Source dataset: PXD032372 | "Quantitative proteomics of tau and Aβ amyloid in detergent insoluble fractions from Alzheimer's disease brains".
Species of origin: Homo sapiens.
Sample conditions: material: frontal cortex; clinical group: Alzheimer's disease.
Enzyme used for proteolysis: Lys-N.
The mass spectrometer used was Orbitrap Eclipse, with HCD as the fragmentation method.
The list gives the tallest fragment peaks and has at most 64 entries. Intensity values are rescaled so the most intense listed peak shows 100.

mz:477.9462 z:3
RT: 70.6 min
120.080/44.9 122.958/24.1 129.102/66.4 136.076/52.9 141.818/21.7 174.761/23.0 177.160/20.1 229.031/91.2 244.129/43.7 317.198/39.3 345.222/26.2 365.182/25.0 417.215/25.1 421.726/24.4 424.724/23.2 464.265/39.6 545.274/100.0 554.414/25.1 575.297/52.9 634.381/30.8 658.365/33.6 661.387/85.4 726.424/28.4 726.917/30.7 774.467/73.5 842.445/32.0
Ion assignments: 417.215 [y4], 545.274 [y5], 658.365 [y6], 661.387 [b5], 774.467 [b6], 634.381 [b10-H2O(2+)], 120.080 [imm(F)]
Proposed sequence: MIRFILIQNRAG
Chance of being right: 90%
Molecular formula: C64H110N20O15S | Theoretical neutral mass: 1430.8180 Da | Mass error: -0.9 ppm | Matched intensity: 36% | Cleavages seen: 4 of 11 | From protein: AP-2 complex subunit sigma (AP2S1, P53680) | Protein positions: 1-12 | Observed mass: 1430.817 Da